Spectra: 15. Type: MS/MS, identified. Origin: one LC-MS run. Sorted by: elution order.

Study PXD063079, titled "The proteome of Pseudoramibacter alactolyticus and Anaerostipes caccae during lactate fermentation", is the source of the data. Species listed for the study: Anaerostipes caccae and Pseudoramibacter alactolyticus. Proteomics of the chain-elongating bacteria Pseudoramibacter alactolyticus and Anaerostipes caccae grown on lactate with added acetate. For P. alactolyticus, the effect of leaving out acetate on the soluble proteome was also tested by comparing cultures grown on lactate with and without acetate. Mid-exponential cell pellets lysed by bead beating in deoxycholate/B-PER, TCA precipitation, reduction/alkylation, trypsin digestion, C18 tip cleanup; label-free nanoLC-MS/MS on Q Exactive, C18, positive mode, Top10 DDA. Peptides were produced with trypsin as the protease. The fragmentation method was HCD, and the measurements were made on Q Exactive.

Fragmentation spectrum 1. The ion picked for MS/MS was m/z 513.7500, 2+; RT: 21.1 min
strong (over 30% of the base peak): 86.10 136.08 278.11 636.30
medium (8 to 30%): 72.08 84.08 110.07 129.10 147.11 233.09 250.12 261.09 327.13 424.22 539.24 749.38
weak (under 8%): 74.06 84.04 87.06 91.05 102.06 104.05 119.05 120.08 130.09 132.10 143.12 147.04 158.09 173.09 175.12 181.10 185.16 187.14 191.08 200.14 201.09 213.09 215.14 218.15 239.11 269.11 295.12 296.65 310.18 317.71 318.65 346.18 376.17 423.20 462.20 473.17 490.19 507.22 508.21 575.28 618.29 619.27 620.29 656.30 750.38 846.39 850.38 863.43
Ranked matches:
#1 YNIPDNYK, 0.99
Modified residues: none; Measured neutral mass: 1025.485 Da
Assignments: immonium K-NH3 (84.08), immonium L/I (86.10), immonium N (87.06), y1-H2O (129.10), y1-NH3 (130.09), immonium Y (136.08), y1 (147.11), internal-PD (213.09), a2 (250.12), b2-NH3 (261.09), b2 (278.11), y2 (310.18), y5++ (318.65), internal-PDN (327.13), y3 (424.22), internal-PDNY (490.19), y4 (539.24), y5-H2O (618.29), y5-NH3 (619.27), y5 (636.30), y6 (749.38), y7 (863.43)

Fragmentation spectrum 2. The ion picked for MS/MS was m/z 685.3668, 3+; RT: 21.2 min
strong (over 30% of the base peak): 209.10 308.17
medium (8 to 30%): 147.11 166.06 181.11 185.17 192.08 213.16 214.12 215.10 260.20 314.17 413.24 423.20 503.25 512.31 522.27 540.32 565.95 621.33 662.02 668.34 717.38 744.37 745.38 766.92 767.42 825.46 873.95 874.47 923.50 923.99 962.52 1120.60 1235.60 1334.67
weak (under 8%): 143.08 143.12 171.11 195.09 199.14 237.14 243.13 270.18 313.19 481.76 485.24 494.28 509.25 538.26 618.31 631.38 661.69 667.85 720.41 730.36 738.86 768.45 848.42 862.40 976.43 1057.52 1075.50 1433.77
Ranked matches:
#1 AHVDVVVVDSAHGHSANVLK, 0.99
Modified residues: none; Measured neutral mass: 2053.079 Da
Assignments: y1 (147.11), a2 (181.11), internal-VL-CO (185.17), internal-HG (195.09), internal-VV (199.14), b2 (209.10), internal-VL (213.16), internal-NV (214.12), internal-VD (215.10), internal-HV (237.14), y2 (260.20), b3 (308.17), internal-VDV (314.17), y8++ (413.24), b4 (423.20), y9++ (481.76), a5 (494.28), b5 (522.27), y12++ (618.31), b6 (621.33), y6 (631.38), y19+++ (661.69), y19+++ 13C (662.02), y13++ (667.85), y14++ (717.38), b7 (720.41), y15++ (766.92), y15++ 13C (767.42), y7 (768.45), y8 (825.46), b17++ (848.42), y17++ (873.95), y18++ (923.50), y18++ 13C (923.99), y9 (962.52), y11 (1120.60), y12 (1235.60), y13 (1334.67), y14 (1433.77)

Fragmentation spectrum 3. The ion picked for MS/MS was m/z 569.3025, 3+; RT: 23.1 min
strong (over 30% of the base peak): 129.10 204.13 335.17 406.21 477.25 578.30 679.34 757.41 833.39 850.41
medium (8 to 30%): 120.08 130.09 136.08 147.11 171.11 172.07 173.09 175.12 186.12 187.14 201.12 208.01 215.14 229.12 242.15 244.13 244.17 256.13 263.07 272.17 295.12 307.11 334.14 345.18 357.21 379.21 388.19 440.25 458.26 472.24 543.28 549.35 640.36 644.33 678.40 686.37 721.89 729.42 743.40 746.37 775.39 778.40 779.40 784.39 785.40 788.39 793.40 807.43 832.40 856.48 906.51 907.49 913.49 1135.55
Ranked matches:
#1 ITDKLDAVGNTTAAMGK, 0.90
Modified residues: none; Measured neutral mass: 1704.886 Da
Assignments: y1-H2O (129.10), y1-NH3 (130.09), y1 (147.11), internal-AV (171.11), internal-GN (172.07), internal-TA (173.09), y2-H2O (186.12), a2 (187.14), internal-LD-CO (201.12), y2 (204.13), b2 (215.14), internal-LD (229.12), internal-DK (244.13), y3 (335.17), internal-TDK (345.18), internal-DKL (357.21), b7++ (379.21), y8-H2O++ (388.19), y4 (406.21), b4-H2O (440.25), b4 (458.26), internal-DKLD (472.24), y5 (477.25), y6 (578.30), y7 (679.34), b6 (686.37), a7 (729.42), y15++ (746.37), b7 (757.41), y16-NH3++ (788.39), y8 (793.40), y9-H2O (832.40), y9-NH3 (833.39), y9 (850.41), b8 (856.48), b9 (913.49), y12 (1135.55)

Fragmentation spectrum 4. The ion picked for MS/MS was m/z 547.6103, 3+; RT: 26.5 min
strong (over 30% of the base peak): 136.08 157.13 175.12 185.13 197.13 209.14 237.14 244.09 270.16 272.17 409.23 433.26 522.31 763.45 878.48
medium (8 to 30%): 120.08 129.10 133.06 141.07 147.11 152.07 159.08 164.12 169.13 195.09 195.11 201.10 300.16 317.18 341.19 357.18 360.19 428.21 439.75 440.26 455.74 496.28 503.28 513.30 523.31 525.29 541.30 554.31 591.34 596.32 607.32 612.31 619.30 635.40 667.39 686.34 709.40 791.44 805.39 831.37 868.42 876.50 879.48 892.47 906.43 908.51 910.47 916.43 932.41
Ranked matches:
#1 HVPVYITEDM[Oxidation]VGHK, 0.99
Modified residues: oxidation on M10; Measured neutral mass: 1639.809 Da
Assignments: y1-H2O (129.10), immonium Y (136.08), y1 (147.11), a2 (209.14), b2 (237.14), y3 (341.19), internal-PVY (360.19), b4 (433.26), y4 (440.26), b5 (596.32), b6 (709.40), y7 (831.37), y8-CH4SO (868.42), y8 (932.41)

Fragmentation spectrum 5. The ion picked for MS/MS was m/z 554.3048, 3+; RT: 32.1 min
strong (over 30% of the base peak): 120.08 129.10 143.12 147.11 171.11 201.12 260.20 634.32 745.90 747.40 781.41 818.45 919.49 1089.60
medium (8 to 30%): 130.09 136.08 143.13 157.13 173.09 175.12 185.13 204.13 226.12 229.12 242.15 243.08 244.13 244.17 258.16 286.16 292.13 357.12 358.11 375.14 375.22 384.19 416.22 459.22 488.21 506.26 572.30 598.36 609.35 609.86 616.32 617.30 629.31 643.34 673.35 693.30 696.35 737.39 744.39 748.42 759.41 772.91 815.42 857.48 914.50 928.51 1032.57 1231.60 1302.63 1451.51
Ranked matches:
#1 VAGTDKGITAIQMDIK, 0.99
Modified residues: none; Measured neutral mass: 1659.893 Da
Assignments: y1-H2O (129.10), y1-NH3 (130.09), a2 (143.12), y1 (147.11), internal-AI-CO (157.13), b2 (171.11), internal-TA (173.09), internal-AI (185.13), internal-DI-CO (201.12), internal-DI (229.12), internal-IQ (242.15), internal-DK (244.13), y2 (260.20), y3 (375.22), internal-IQMD (488.21), y4 (506.26), b6 (572.30), y11++ (609.35), y11++ 13C (609.86), y5-H2O (616.32), y5-NH3 (617.30), y5 (634.32), y14++ (745.90), y6 (747.40), y15-NH3++ (772.91), y15++ (781.41), y7 (818.45), b10 (914.50), y8 (919.49), y9 (1032.57), y10 (1089.60)

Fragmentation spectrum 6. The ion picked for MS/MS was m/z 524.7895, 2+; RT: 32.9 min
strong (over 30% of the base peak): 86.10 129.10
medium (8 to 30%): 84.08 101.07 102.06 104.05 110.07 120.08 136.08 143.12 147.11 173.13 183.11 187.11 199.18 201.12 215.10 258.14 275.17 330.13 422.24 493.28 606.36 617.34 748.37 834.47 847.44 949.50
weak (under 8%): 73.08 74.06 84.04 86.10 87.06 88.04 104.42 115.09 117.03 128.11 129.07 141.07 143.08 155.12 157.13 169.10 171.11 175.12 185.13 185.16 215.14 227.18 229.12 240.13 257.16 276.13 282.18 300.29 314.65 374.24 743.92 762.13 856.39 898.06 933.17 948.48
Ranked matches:
#1 VDDILAFQK, 0.99
Modified residues: none; Measured neutral mass: 1047.564 Da
Assignments: immonium Q-NH3 (84.04), immonium K-NH3 (84.08), immonium L/I (86.10), immonium D (88.04), immonium Q (101.07), immonium F (120.08), y1-H2O (129.10), y1 (147.11), a2 (187.11), b2 (215.10), y2-H2O (257.16), y2-NH3 (258.14), y2 (275.17), b3 (330.13), y3 (422.24), y4 (493.28), y5 (606.36), y7 (834.47), y8 (949.50)

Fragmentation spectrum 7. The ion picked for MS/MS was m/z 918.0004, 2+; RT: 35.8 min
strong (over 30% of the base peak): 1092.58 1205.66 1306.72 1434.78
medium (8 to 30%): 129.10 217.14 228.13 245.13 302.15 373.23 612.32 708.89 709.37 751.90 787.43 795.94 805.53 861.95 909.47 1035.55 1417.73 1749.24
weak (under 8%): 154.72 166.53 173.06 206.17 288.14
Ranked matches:
#1 IMGVQTIGYDKVNQLR, 0.90
Modified residues: none; Measured neutral mass: 1833.986 Da
Assignments: a2 (217.14), b2 (245.13), internal-MGV (288.14), b3 (302.15), b6-H2O (612.32), y12-H2O++ (708.89), y12-NH3++ (709.37), y14-NH3++ (787.43), y14++ (795.94), prec-NH3++ (909.47), y8 (1035.55), y9 (1092.58), y10 (1205.66), y11 (1306.72), y12-NH3 (1417.73), y12 (1434.78)

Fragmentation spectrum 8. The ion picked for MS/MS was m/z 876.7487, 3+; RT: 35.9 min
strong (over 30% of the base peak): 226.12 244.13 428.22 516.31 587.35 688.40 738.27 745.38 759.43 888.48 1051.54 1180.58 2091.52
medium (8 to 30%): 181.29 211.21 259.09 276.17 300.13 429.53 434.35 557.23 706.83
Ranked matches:
#1 QMEETTKQLEETEYEATAGGGVVK, 0.90
Modified residues: none; Measured neutral mass: 2627.224 Da
Assignments: internal-ATA-H2O (226.12), internal-ATA (244.13), internal-EE (259.09), y6 (516.31), y7 (587.35), y8 (688.40), y9 (759.43), y10 (888.48), y11 (1051.54), y12 (1180.58)

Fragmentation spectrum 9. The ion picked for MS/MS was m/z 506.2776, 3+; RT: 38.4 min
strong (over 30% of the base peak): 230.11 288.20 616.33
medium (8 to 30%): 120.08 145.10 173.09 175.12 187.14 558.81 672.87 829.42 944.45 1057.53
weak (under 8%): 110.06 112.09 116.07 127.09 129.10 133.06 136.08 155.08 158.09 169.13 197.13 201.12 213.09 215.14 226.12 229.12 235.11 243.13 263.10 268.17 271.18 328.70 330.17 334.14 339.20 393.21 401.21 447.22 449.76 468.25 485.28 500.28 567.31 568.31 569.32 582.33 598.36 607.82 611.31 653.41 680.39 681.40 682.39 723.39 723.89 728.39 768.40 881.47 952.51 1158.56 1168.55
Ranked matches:
#1 ATIDFALERPDLR, 0.99
Modified residues: none; Measured neutral mass: 1515.811 Da
Assignments: immonium R-NH3 (112.09), immonium F (120.08), a2 (145.10), b2-H2O (155.08), y1-NH3 (158.09), b2 (173.09), y1 (175.12), internal-TI-CO (187.14), internal-TI-H2O (197.13), internal-ID-CO (201.12), internal-PD (213.09), internal-TI (215.14), internal-ID (229.12), internal-DF-CO (235.11), internal-LE (243.13), internal-DF (263.10), b3-H2O (268.17), y2-NH3 (271.18), y2 (288.20), y5++ (328.70), internal-TID (330.17), internal-DFA (334.14), y6++ (393.21), b4 (401.21), y7++ (449.76), y8++ (485.28), y4 (500.28), y9++ (558.81), y10-NH3++ (607.82), y10++ (616.33), y11++ (672.87), y12++ (723.39), y6-NH3 (768.40), y8-NH3 (952.51)

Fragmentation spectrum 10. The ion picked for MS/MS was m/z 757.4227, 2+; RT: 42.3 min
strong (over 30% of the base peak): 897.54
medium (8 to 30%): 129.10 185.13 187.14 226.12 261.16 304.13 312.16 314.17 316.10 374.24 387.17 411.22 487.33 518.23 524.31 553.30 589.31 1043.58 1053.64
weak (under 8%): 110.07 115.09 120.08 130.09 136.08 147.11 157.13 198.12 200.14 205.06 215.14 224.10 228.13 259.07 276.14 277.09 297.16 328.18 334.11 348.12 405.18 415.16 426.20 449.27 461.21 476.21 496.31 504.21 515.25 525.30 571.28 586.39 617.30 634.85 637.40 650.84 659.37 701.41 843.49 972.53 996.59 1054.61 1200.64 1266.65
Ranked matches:
#1 LAEM[Oxidation]GVPVDVIIGGK, 0.99
Modified residues: oxidation on M4; Measured neutral mass: 1512.831 Da
Assignments: y1-H2O (129.10), y1-NH3 (130.09), y1 (147.11), a2 (157.13), b2 (185.13), internal-M[Oxidation]G (205.06), internal-IGG (228.13), internal-EM[Oxidation]-H2O (259.07), y3 (261.16), internal-EM[Oxidation] (277.09), internal-M[Oxidation]GV (304.13), internal-PVD (312.16), b3 (314.17), internal-EM[Oxidation]G-H2O (316.10), internal-DVI (328.18), internal-EM[Oxidation]G (334.11), internal-AEM[Oxidation] (348.12), y4 (374.24), internal-VPVD (411.22), y9++ (449.27), b4 (461.21), y5 (487.33), b5 (518.23), internal-PVDVI (524.31), b6-CH4SO (553.30), y6 (586.39), b6 (617.30), internal-PVDVII (637.40), y7 (701.41), y9 (897.54), y10 (996.59), y11 (1053.64)

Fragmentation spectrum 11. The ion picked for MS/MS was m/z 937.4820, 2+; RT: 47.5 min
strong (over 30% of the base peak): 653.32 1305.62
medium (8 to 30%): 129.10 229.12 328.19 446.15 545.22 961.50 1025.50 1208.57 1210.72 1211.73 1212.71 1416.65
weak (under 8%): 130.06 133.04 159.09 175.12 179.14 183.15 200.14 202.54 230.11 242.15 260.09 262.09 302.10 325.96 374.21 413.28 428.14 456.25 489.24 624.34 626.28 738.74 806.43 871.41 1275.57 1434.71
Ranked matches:
#1 IDVIQPPFSMVNQTER, 0.90
Modified residues: none; Measured neutral mass: 1872.949 Da
Assignments: y1 (175.12), b2 (229.12), internal-QT (230.11), internal-IQ (242.15), b3 (328.19), internal-DVIQ (456.25), y11++ (653.32), y10 (1208.57), y11 (1305.62), y12-NH3 (1416.65)

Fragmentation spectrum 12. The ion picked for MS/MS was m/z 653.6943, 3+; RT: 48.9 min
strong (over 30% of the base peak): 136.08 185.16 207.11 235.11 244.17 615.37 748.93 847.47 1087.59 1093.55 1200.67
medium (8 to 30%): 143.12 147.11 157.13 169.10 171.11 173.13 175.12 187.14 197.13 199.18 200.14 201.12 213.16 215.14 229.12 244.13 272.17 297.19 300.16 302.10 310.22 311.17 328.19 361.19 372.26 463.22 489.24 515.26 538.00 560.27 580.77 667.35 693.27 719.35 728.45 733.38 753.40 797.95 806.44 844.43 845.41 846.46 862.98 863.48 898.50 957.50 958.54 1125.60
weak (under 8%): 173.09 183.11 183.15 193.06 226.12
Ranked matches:
#1 YAIDPAKIETELGWKPK, 0.99
Modified residues: none; Measured neutral mass: 1958.061 Da
Assignments: immonium Y (136.08), internal-LG-CO (143.12), y1 (147.11), internal-PA (169.10), internal-LG (171.11), internal-AK (200.14), internal-ID-CO (201.12), a2 (207.11), internal-ID (229.12), b2 (235.11), y2 (244.17), internal-PAK (297.19), internal-AID (300.16), y3 (372.26), b4 (463.22), b5 (560.27), y5 (615.37), y6 (728.45), y13++ (748.93), y14++ (806.44), y15++ (862.98), y15++ 13C (863.48), y16++ (898.50), y8 (958.54), y9 (1087.59), y10 (1200.67)

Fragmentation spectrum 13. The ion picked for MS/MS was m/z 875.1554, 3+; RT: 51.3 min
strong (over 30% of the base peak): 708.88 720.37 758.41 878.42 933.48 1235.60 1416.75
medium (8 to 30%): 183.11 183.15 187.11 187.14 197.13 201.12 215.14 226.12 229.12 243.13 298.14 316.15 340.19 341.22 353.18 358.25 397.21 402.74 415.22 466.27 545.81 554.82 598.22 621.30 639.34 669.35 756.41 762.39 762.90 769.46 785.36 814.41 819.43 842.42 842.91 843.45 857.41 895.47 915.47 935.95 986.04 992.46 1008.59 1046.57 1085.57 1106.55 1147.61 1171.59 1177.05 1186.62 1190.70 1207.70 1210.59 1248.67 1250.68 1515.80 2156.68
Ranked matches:
#1 QASIKAGLPIEVPATTINVVC[Carbamidomethyl]GSGLK, 0.90
Modified residues: carbamidomethylation on C21; Measured neutral mass: 2622.444 Da
Assignments: internal-SI-H2O (183.11), internal-TI-CO (187.14), internal-VP (197.13), internal-SI (201.12), internal-TI (215.14), internal-EV (229.12), internal-IE (243.13), internal-PIE (340.19), internal-EVPA (397.21), b11-H2O++ (545.81), b11++ (554.82), y6 (621.30), b7-NH3 (639.34), y14++ (708.88), y7 (720.37), y15++ (758.41), b8 (769.46), y16-NH3++ (814.41), y8 (819.43), y9-H2O (915.47), y9 (933.48), y10 (1046.57), y11 (1147.61), b12 (1207.70), y14 (1416.75)

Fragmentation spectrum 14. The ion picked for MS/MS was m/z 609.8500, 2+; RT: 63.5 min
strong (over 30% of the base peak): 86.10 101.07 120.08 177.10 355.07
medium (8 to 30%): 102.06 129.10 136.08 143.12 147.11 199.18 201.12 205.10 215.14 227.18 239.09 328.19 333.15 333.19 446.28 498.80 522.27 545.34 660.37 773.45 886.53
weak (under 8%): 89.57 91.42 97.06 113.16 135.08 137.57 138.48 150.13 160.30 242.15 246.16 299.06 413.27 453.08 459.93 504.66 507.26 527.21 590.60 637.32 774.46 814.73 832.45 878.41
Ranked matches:
#1 GFQILDVLWK, 0.99
Modified residues: none; Measured neutral mass: 1217.685 Da
Assignments: immonium L/I (86.10), immonium Q (101.07), immonium F (120.08), y1-H2O (129.10), y1 (147.11), a2 (177.10), internal-IL-CO (199.18), b2 (205.10), internal-IL (227.18), internal-QI (242.15), b3 (333.15), y2 (333.19), y3 (446.28), y8-H2O++ (498.80), y4 (545.34), y5 (660.37), y6 (773.45), y7 (886.53)

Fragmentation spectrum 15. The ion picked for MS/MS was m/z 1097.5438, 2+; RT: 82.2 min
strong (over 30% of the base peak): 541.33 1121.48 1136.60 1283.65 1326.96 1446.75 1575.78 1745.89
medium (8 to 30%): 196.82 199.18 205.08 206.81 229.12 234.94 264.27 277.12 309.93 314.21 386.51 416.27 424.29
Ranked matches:
#1 FETAGIEYFYTLIDDAVAR, 0.90
Modified residues: none; Measured neutral mass: 2193.073 Da
Assignments: internal-ID (229.12), b2 (277.12), y4 (416.27), y10 (1136.60), y11 (1283.65), y12 (1446.75), y13 (1575.78), y15 (1745.89)